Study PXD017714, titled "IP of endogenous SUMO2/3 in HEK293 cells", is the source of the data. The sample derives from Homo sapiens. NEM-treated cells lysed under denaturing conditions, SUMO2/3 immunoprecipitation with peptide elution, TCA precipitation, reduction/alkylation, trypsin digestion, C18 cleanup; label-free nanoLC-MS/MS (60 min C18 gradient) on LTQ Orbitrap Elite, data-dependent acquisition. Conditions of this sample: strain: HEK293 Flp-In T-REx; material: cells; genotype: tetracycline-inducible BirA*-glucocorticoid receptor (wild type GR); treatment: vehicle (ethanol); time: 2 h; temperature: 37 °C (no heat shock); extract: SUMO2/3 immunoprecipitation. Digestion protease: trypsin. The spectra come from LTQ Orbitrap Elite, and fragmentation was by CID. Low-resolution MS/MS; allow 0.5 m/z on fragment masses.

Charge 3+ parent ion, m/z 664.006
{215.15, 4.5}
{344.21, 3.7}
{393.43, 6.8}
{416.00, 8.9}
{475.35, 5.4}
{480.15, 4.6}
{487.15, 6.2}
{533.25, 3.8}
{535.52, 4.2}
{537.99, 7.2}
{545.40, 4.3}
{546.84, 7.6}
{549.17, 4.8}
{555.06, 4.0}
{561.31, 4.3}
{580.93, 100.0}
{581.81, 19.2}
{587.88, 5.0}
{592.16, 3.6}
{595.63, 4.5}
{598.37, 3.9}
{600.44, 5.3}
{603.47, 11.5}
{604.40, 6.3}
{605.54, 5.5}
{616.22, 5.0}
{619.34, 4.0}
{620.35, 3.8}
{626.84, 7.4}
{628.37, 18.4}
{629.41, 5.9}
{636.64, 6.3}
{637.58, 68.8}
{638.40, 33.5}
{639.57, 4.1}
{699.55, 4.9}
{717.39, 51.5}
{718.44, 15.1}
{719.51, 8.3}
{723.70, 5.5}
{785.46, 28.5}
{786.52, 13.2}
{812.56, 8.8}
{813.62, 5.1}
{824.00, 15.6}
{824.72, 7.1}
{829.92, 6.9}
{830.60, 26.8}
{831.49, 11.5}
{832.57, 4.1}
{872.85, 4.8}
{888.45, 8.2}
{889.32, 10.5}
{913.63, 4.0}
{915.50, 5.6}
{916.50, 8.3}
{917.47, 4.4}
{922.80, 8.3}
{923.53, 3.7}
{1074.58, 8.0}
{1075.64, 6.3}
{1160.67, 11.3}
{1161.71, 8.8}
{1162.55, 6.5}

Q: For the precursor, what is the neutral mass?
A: Mass (neutral) 1988.996 Da, computed as (m/z − 1.00728) × 3.

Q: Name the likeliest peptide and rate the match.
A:
1. TLEPYILPFMFYNDVK (secure, 99%)

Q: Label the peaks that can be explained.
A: 215.15 (b2); 416.00 (b7 2+); 475.35 (y4); 537.99 (b9 2+); 580.93 (y9 2+); 603.47 (b10 2+); 628.37 (y10-H2O 2+); 637.58 (y10 2+); 717.39 (b6); 718.44 (b6 isotope); 785.46 (y6); 786.52 (y6 isotope); 812.56 (b7-H2O); 813.62 (b7-H2O isotope); 824.00 (y13 2+); 830.60 (b7); 831.49 (b7 isotope); 888.45 (y14 2+); 916.50 (y7); 917.47 (y7 isotope); 922.80 (b15 2+); 1074.58 (b9); 1075.64 (b9 isotope); 1160.67 (y9); 1161.71 (y9 isotope)

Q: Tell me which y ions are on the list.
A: y4, y6, y7, y9, y10, y13 and y14.

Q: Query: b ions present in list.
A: b2, b6, b7, b9, b10 and b15.

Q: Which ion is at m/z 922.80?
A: The peak at m/z 922.80 is b15 2+: the first 15 residues (TLEPYILPFMFYNDV), charge 2+.